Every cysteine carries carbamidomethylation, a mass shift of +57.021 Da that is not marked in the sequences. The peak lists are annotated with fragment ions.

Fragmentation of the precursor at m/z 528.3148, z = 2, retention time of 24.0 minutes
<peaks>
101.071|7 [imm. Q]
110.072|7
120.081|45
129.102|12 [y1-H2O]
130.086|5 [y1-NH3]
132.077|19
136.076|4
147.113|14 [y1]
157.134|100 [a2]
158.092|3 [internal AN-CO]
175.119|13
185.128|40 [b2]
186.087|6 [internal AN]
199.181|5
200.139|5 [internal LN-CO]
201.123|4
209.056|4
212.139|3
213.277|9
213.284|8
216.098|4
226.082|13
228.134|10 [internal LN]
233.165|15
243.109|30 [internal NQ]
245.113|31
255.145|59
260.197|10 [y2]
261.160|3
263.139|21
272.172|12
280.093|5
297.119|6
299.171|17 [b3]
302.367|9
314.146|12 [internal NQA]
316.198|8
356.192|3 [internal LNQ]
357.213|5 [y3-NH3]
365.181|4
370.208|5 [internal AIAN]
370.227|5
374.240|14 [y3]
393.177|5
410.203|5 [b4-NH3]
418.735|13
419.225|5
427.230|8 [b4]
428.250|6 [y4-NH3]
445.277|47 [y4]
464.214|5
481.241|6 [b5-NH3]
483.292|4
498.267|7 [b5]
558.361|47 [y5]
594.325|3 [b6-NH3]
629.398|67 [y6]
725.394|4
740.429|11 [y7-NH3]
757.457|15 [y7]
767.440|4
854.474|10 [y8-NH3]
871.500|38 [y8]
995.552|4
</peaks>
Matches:
  ALNQAIANLK: very strong
Modified residues: none | Bonds covered: 8 of 9 | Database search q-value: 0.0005 | Precursor neutral mass: 1054.615 Da | Cleavage: one end was not made by the enzyme

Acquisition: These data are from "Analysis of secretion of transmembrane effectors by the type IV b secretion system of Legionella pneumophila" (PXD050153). The sample derives from Legionella pneumophila. Protease for the digest: trypsin. Instrument used: Q Exactive. Fragmentation used: HCD.